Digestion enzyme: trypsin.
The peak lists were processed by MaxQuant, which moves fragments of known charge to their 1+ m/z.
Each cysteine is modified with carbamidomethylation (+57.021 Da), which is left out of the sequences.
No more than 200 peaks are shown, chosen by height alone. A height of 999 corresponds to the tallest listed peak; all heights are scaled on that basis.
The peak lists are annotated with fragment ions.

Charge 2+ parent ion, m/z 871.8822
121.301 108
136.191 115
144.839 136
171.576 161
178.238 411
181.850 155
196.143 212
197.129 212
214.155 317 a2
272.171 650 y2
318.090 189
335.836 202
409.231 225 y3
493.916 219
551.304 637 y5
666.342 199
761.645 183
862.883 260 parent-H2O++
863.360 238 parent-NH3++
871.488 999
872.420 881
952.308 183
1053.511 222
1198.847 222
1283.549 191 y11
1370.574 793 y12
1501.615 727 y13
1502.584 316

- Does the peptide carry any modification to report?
  No.

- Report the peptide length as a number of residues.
  A total of 15 residues.

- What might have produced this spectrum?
  1) QIMSDDNCLDAAHPR, high

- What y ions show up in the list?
  y2, y3, y5, y11, y12 and y13.

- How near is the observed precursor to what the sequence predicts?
  We calculate m/z 871.8829, so the error is -0.8 ppm.

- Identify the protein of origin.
  Polypeptide N-acetylgalactosaminyltransferase (LOC118271574, A0A9R0D7L8, Spodoptera frugiperda), residues 560 to 574 (shared; other genes: 2).

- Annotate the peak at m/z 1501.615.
  You are looking at y13 at m/z 1501.615, which corresponds to the last 13 residues (MSDDNCLDAAHPR), charge 1+.